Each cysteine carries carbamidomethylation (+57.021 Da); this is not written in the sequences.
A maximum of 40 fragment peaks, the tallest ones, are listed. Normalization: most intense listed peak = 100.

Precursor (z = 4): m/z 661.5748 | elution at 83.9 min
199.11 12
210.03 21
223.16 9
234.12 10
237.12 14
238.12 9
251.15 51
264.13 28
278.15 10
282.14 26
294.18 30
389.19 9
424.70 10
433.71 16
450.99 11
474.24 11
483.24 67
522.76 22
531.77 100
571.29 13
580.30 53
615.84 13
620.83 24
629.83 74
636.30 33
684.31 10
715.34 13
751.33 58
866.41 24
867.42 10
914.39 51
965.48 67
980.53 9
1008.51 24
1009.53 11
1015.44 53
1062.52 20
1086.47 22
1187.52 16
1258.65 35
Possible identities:
1. LHTAGRDDVPPVPTTATYDTEQMK	near certain, 99%
PTMs: none | Molecular formula: C113H179N31O40S | Calculated monoisotopic mass: 2642.2646 Da | Matched intensity: 82%
Assignments: b(10) 2+ at 531.77, b(12) 2+ at 629.83, b(9) 2+ at 483.24, b(9) at 965.48, y(6) at 751.33, y(8) at 1015.44, b(11) 2+ at 580.30, b(2) at 251.15, y(7) at 914.39, b(12) at 1258.65, y(5) at 636.30, VPP internal at 294.18, b(8) at 866.41, b(12)-H2O 2+ at 620.83, b(10)-H2O 2+ at 522.76, y(9) at 1086.47, b(10) at 1062.52, y(10) at 1187.52, b(8) 2+ at 433.71, b(11)-H2O 2+ at 571.29, PT internal at 199.11, b(9)-H2O 2+ at 474.24, b(8)-H2O 2+ at 424.70, y(12)-H2O 2+ at 684.31, y(2) at 278.15, a(2) at 223.16, y(3)-NH3 at 389.19

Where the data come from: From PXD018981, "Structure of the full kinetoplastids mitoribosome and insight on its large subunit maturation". Species in the dataset: Leishmania tarentolae and Trypanosoma cruzi cruzi. Digestion of the proteins employed trypsin. The experiment used Q Exactive as its mass spectrometer.